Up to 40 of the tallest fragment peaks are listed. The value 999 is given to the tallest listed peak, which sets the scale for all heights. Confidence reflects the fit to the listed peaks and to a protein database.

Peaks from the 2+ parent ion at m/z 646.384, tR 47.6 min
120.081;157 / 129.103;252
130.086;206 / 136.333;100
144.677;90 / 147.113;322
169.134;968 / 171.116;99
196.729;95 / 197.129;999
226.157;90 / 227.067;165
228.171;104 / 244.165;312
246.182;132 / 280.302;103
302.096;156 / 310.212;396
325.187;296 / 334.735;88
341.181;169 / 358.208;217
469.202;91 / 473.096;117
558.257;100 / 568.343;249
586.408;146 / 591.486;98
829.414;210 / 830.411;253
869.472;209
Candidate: PVLLTEAPINPK
Match confidence: almost certain, 99%
Mods: none
Chemical formula: C60H102N14O17
Calculated monoisotopic mass: 1290.7547 Da
Intensity explained: 67%
Bond coverage: 7 of 11
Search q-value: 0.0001
Precursor neutral mass: 1290.753 Da
Peptide ends: one end was not made by the enzyme
Residues whose order the peaks leave open: P1-V2, T5-A7, P8-I9
Peak annotations:
y_1-H2O: 129.103
y_1-NH3: 130.086
y_1: 147.113
a_2: 169.134
b_2: 197.129
y_2-H2O: 226.157
y_2: 244.165
b_3: 310.212
int PIN: 325.187
y_3-NH3: 341.181
y_3: 358.208
y_5: 568.343
y_8: 869.472

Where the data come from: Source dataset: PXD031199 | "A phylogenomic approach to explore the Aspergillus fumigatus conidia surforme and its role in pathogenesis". The sample: material: conidial surface peptides (trypsin shaving); medium: potato dextrose agar. Digested with trypsin. Spectra were acquired on Q Exactive HF.